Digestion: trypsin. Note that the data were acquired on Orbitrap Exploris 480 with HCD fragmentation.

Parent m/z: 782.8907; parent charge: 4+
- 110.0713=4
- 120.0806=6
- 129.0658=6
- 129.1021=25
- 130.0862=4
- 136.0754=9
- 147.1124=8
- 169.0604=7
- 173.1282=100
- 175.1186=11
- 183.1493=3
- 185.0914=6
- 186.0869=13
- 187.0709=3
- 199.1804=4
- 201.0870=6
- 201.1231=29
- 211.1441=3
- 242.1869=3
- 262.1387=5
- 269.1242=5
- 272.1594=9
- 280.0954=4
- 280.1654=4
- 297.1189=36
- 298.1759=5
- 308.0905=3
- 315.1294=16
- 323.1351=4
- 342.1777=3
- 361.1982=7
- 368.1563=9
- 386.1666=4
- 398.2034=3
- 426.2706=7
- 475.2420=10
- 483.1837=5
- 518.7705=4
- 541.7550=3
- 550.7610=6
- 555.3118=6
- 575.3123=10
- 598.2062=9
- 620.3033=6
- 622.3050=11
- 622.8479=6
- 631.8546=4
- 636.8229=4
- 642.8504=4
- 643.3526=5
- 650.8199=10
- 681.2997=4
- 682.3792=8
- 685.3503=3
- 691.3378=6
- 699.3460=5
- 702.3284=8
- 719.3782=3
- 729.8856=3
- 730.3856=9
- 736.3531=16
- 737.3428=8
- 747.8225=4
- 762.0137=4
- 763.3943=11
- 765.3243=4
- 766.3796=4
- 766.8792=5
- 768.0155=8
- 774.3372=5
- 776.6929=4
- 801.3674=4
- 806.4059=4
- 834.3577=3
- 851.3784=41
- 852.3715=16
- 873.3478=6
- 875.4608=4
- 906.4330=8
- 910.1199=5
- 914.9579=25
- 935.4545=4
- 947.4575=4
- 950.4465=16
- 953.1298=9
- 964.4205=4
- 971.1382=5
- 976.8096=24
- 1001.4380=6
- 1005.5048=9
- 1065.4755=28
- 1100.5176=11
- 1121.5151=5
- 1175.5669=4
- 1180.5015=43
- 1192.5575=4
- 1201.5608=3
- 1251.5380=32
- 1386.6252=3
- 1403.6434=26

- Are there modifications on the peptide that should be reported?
  Yes, as follows: carbamidomethylation on C6.

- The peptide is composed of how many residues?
  29 residues in total.

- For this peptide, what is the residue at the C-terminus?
  It is lysine (K).

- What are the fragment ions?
  a_2 at 173.1282, b_2 at 201.1231, y_13 at 1403.6434, y_1-18 at 129.1021, y_17^2+ at 914.9579, y_27^3+ at 976.8096, b_12^2+ at 650.8199, y_26^3+ at 953.1298, b_3 at 272.1594, y_1 at 147.1124, y_17-17^2+ at 906.4330, y_13^2+ at 702.3284, PSIK internal at 426.2706, y_5 at 620.3033, y_2 at 262.1387, PSI internal at 298.1759, y_25^3+ at 910.1199, y_14^2+ isotope at 766.8792, y_10 at 1121.5151, b_13^2+ at 699.3460, y_1-17 at 130.0862, PSI-18 internal at 280.1654, y_14^2+ at 766.3796, y_7 at 806.4059, y_8 at 935.4545, y_11 at 1192.5575, b_11 at 1201.5608, y_13-17 at 1386.6252, PGDK internal at 398.2034, y_6 at 719.3782

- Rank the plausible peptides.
  1. SIAESC(+57.02)RPGDKVPSIKPNAGEESVMNLDK	0.99

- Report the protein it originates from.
  Succinate dehydrogenase [ubiquinone] flavoprotein subunit, mitochondrial (SDHA, P31039), residues 471 to 499.